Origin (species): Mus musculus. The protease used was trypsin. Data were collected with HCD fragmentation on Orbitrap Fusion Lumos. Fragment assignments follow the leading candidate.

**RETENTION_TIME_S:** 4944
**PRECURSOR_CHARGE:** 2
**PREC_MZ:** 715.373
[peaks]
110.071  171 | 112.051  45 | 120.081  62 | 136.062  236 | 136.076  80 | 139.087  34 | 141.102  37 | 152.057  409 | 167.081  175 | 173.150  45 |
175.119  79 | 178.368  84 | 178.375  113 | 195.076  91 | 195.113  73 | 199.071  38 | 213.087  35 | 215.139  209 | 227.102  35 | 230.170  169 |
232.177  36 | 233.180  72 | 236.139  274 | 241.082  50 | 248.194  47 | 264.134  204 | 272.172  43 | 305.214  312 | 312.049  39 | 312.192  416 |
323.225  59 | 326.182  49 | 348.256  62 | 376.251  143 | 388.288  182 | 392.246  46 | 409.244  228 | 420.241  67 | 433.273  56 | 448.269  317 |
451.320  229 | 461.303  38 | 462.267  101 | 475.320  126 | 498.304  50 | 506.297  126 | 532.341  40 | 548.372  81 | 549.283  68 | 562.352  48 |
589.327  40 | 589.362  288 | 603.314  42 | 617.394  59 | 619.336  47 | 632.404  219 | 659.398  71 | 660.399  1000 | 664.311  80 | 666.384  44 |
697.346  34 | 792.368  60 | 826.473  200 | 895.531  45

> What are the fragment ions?
m/z 215.139: y2 +PV
m/z 312.192: y3 +P
m/z 409.244: y4 +P
m/z 506.297: y5 +P
m/z 376.251: b1 +[TMTpro]-A
m/z 475.320: b2 +V
m/z 532.341: b3 +G
m/z 589.362: b4 +G
m/z 660.399: b5 +A
m/z 826.473: b7-98
m/z 348.256: a1
m/z 632.404: a5
m/z 666.384: parent-98^2
m/z 305.214: tag ion

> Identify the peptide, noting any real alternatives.
[TMTpro]-AVGGAPS[Phospho]PPPPV (99%)

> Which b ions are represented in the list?
b1, b2, b3, b4 and b5.

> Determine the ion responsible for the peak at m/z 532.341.
m/z 532.341 is b3: the first 3 residues (AVG), charge 1+.